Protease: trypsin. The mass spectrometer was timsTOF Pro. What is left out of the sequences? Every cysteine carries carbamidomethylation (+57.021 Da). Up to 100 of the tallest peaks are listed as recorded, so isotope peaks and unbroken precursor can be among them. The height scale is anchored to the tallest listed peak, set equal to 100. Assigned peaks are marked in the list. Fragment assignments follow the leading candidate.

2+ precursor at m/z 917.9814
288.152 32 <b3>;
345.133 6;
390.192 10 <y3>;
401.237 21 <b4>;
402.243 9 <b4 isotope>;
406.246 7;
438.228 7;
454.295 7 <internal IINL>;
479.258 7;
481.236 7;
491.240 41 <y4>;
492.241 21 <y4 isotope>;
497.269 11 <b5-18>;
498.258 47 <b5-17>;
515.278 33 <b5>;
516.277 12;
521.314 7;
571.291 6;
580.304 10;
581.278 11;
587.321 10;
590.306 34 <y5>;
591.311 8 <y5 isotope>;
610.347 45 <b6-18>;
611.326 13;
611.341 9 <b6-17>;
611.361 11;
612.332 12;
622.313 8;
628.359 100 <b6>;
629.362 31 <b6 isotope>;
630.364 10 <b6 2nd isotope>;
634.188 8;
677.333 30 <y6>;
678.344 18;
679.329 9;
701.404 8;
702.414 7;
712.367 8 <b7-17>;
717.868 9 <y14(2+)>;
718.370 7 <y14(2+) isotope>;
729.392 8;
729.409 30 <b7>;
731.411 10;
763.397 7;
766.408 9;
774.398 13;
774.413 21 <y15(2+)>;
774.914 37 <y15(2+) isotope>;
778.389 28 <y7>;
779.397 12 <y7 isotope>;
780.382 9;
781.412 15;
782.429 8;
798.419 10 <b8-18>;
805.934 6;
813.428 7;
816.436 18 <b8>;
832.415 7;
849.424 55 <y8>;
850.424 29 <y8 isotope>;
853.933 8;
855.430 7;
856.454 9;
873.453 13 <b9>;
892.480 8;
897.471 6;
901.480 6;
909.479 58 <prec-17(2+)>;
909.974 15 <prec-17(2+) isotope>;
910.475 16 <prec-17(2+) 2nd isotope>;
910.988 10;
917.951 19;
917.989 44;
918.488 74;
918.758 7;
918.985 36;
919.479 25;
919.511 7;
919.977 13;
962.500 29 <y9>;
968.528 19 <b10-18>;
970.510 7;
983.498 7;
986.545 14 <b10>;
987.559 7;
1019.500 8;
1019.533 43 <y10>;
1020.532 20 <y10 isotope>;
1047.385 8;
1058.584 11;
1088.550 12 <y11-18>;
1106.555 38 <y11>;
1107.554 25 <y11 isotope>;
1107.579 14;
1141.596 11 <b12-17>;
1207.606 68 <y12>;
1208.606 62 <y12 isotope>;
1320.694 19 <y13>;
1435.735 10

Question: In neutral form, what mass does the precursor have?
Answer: That works out to 1833.948 Da: (m/z − 1.00728) × 2.

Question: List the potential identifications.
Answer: SSIINLTSGLATSVTNEK
Confidence in the match: 0.99
Runners-up: none

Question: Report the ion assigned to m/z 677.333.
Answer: The peak at m/z 677.333 comes from y6, that is, the last 6 residues (SVTNEK), charge 1+.

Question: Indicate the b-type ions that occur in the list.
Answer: b3, b4, b5, b6, b7, b8, b9 and b10.

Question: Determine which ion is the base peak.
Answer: The m/z 628.359 peak is b6, meaning the first 6 residues (SSIINL), charge 1+.